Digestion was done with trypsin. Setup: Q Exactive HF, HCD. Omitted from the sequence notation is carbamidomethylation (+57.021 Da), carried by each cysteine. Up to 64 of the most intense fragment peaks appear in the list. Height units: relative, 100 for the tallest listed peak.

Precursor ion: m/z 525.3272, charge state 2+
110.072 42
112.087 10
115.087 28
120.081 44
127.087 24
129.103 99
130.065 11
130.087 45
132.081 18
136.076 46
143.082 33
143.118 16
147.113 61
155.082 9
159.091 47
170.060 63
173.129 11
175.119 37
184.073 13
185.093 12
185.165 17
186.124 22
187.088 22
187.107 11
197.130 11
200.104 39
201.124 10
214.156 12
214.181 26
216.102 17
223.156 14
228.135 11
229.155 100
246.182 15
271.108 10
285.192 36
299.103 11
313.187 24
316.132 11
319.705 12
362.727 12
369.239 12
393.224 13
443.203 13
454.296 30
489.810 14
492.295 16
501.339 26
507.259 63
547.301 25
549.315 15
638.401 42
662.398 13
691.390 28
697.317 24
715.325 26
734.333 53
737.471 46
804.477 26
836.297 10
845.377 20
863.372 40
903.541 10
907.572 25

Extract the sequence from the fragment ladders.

The 2+ precursor ion, m/z 525.3272, has neutral mass 1048.640 Da.

y series, read from the C-terminus, beginning at water plus a proton (19.018):
y1 147.113: +128.095 = K
y2 246.182: +99.069 = V
y? 501.339: +255.157 = maybe R + V; order not shown
y? 638.401: +137.062 = H
y? 737.471: +99.070 = V
y? 907.572: +170.101 = maybe A + V, or G + L/I; order not shown
Remaining mass between the last y ion and MH+: 142.08 = a gap consistent with A + A

b ladder from the N-terminus, baseline proton = 1.007:
b2 143.082: +142.075 = a gap consistent with A + A
b3 200.104: +57.022 = G
b4 313.187: +113.083 = L/I
b6 549.315: +236.128 = maybe H + V; order not shown
b8 691.390: +142.075 = a gap consistent with A + A
b9 804.477: +113.087 = L/I
b10 903.541: +99.064 = V
Gap between the last b ion and the whole peptide (MH+, less water): 128.10 = K

Combined: <142.075>GLVH<142.075>LVK. These steps give only the mass of each gap. I and L are not distinguished.

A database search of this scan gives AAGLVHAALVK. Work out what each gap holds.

142.075: AA, 142.074 by calculation
142.075: AA, 142.074 by calculation
Total: 1048.639 Da calculated, 1048.640 Da from the precursor.

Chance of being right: 99%
Interpreted peaks: 229.155 is y2-NH3, 129.103 is y1-H2O, 147.113 is y1, 737.471 is y7, 130.087 is y1-NH3, 110.072 is immonium H, 638.401 is y6, 200.104 is b3, 285.192 is a4, 143.082 is b2, 454.296 is y9^2, 691.390 is b8, 115.087 is a2, 501.339 is y5, 804.477 is b9, 907.572 is y9, 313.187 is b4, 549.315 is b6, 246.182 is y2, 489.810 is y10^2, 393.224 is int(HAAL), 369.239 is y7^2, 319.705 is y6^2, 903.541 is b10